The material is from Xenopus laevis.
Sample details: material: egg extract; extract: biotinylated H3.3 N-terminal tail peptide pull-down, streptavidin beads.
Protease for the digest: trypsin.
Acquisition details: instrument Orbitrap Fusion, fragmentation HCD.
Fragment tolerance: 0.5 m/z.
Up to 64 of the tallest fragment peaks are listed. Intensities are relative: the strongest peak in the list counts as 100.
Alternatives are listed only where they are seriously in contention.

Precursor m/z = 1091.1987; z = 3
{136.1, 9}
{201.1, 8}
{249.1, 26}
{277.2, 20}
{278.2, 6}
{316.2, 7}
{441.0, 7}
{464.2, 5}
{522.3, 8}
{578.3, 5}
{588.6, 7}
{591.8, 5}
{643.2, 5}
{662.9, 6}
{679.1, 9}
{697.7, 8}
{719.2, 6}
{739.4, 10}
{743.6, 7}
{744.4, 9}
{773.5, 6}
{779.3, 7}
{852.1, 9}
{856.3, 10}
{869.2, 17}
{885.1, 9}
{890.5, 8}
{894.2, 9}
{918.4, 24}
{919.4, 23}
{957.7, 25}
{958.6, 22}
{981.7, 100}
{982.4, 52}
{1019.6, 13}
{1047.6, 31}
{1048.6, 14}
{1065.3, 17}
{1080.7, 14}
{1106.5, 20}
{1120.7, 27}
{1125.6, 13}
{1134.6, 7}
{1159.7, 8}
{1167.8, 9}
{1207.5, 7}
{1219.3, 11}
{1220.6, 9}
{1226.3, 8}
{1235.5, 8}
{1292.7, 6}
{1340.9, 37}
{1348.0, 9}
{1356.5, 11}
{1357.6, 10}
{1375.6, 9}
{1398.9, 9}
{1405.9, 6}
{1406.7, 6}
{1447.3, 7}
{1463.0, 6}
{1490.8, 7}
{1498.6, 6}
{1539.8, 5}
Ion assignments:
522.3: y4
1019.6: y9
1106.5: y10
1356.5: y12
679.1: y12(2+)
869.2: y16(2+)
981.7: y19(2+)
1120.7: y21(2+)
1340.9: y25(2+)
894.2: y25(3+)
1463.0: y27(2+)
277.2: b2
1375.6: b26(2+)
249.1: a2
918.4: y8 or b8
136.1: immonium Y
1357.6: y12+i
Assignment: IYAEDPDNNFMPGAGPLLHLSTPPSDVFTR
Certainty: 90%
Modifications: none
Error: +2.7 ppm
Intensity explained: 42%
Backbone bonds with an ion: 10 of 29
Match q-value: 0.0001
Stretches of unproven order: I1-Y2, E4-D5, P6-N9, F10-M11, P12-A14, G15-L18, H19-L20, T22-D26, V27-R30